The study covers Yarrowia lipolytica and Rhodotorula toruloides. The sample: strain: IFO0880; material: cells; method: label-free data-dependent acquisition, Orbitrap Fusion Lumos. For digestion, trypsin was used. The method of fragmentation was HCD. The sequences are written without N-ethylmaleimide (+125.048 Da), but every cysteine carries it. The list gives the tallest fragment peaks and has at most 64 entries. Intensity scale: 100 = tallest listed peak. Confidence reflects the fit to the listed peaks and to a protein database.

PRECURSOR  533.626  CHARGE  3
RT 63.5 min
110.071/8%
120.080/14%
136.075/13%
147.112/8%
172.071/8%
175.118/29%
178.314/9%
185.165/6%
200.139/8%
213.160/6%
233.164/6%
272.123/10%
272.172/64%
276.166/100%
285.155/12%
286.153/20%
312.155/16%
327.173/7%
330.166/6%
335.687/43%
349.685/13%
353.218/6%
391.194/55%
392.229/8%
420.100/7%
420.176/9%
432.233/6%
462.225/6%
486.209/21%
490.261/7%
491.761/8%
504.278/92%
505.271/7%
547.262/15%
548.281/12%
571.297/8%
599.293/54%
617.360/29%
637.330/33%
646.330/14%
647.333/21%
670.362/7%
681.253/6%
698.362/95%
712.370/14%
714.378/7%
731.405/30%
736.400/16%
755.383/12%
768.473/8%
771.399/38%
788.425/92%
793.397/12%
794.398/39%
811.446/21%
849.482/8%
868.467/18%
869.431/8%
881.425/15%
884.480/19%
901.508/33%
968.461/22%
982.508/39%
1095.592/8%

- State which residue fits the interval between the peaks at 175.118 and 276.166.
  The gap is 101.048, which matches threonine (T), residue mass 101.048.

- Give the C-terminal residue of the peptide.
  The residue is arginine (R).

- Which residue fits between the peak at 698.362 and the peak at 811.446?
  Here the gap is 113.084, a match for leucine or isoleucine (L/I) with its residue mass of 113.084.

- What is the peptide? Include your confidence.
  YGHQIVIGNLLDTR [near certain, 99%]

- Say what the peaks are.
  276.166  y2
698.362  b6
504.278  y4
788.425  y7
391.194  y3
599.293  b5
982.508  b9
771.399  y7-NH3
901.508  y8
731.405  y6
617.360  y5
175.118  y1
811.446  b7
486.209  b4
884.480  y8-NH3
868.467  b8
312.155  internal LDT-H2O
136.075  imm(Y)
349.685  b6++
285.155  internal IGN
571.297  a5
1095.592  b10
110.071  imm(H)
491.761  b9++
172.071  internal GN
714.378  y6-NH3
330.166  internal LDT
185.165  internal IV-CO
213.160  internal IV

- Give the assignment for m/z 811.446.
  m/z 811.446, ion b7, the first 7 residues (YGHQIVI), charge 1+.

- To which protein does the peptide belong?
  RHTO0S03e10176g1_1 (RHTO0S_03e10176g, A0A061ALQ5, Rhodotorula toruloides), residues 319 to 332; it is shared, with other genes numbering 1.

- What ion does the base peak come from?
  The annotation at m/z 276.166 is y2, which stands for the last 2 residues (TR), charge 1+.